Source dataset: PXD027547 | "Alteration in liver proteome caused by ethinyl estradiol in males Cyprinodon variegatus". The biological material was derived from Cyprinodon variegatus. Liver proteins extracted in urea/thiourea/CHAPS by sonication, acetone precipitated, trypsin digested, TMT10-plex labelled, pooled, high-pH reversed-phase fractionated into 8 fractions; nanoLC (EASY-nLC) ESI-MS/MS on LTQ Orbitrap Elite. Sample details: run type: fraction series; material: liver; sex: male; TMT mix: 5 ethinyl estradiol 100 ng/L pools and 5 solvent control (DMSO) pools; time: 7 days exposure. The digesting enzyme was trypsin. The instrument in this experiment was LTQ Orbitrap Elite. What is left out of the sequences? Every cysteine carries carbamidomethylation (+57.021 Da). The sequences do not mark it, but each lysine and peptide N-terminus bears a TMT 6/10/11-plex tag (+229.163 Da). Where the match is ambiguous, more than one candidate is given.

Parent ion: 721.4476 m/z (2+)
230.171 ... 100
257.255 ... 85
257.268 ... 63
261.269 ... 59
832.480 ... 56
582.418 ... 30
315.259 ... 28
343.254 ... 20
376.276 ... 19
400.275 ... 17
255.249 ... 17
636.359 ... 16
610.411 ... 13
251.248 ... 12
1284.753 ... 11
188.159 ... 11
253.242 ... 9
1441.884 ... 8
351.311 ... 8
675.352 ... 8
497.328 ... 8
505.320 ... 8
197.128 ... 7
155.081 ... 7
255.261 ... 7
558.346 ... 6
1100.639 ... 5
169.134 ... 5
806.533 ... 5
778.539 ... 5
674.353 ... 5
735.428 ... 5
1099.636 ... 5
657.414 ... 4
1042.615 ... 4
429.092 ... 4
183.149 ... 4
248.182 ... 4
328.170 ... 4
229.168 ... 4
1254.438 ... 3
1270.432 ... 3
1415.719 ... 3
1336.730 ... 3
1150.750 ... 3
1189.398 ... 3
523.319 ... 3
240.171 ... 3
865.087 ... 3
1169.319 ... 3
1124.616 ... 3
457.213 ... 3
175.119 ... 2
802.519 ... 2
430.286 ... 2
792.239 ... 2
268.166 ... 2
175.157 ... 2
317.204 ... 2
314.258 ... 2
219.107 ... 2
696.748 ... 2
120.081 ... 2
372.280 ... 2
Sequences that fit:
- IGPIPVMEK	0.99
Intensity explained: 48%
Species: Cyprinodon variegatus
Peak annotations: 230.171 [intact tag] | 832.480 [y5] | 582.418 [a4] | 315.259 [a1] | 343.254 [b1] | 376.276 [y1] | 400.275 [b2] | 636.359 [y3] | 610.411 [b4] | 1441.884 [precursor] | 497.328 [b3] | 505.320 [y2] | 1100.639 [y8+i] | 806.533 [b6] | 778.539 [a6] | 735.428 [y4] | 1099.636 [y8] | 1042.615 [y7] | 328.170 [int. PVM] | 457.213 [int. PVME] | 268.166 [int. GPI] | 372.280 [a2]